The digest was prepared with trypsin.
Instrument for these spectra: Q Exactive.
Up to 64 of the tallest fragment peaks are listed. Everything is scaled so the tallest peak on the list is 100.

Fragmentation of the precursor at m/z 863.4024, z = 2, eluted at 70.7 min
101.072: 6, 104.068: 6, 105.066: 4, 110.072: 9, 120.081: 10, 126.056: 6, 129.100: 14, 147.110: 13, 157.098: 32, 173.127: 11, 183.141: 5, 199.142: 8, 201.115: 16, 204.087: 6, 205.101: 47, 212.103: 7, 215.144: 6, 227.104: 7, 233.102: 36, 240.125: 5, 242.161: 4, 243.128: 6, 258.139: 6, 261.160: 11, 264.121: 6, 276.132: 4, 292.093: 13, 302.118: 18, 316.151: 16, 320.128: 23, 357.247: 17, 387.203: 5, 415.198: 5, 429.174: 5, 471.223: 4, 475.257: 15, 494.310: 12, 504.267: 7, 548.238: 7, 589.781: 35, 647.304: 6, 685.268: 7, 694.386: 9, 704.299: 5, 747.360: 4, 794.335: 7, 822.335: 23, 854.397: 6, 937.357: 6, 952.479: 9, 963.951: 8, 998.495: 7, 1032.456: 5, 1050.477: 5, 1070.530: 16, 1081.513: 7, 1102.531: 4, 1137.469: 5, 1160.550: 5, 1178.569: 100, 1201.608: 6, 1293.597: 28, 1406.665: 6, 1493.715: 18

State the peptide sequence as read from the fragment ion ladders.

Given a precursor m/z of 863.4024 and a charge of 2+, the neutral mass equals 1724.790 Da.

y series (read from the C-terminus; start 19.018, water plus a proton):
y1 147.110: +128.092 = K
y3 357.247: +210.137 = maybe L/I + P; order not shown
y4 494.310: +137.063 = H
y6 694.386: +200.076 = maybe A + E; order not shown
y8 952.479: +258.093 = a gap consistent with E + E
y9 1081.513: +129.034 = E
y10 1178.569: +97.056 = P
y11 1293.597: +115.028 = D
y12 1406.665: +113.068 = L/I
y13 1493.715: +87.050 = S
Mass difference, last y ion to MH+: 232.08 = maybe M + T; order not shown

b ladder from the N-terminus, baseline proton = 1.007:
b 320.128: +319.121 = an unread stretch
b 548.238: +228.110 = maybe D + L/I, or E + V, or M + P; order not shown

What the steps support is <gap 232.08>SLDPE<gap 258.093><gap 200.076>H<gap 210.137>K; they leave the rest open. Mass does not tell L from I, so L stands for either.

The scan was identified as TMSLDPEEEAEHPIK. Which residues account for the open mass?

TM accounts for the 232.08 gap (calc. 232.088).
EE accounts for the 258.093 gap (calc. 258.085).
AE accounts for the 200.076 gap (calc. 200.080).
PI accounts for the 210.137 gap (calc. 210.137).
Peptide mass: 1724.793 Da (calculated).

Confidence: 99%
Interpreted peaks:
110.07: Imm-H
147.11: y1
205.10: a2
227.10: PE internal
302.12: b3-H2O
316.15: SLD internal
320.13: b3
357.25: y3
415.20: b4-H2O
494.31: y4
548.24: b5
589.78: y10^2
647.30: y11^2
685.27: PEEEAE internal
694.39: y6
747.36: y13^2
854.40: p-H2O^2
952.48: y8
1081.51: y9
1160.55: y10-H2O
1178.57: y10
1293.60: y11
1406.67: y12
1493.72: y13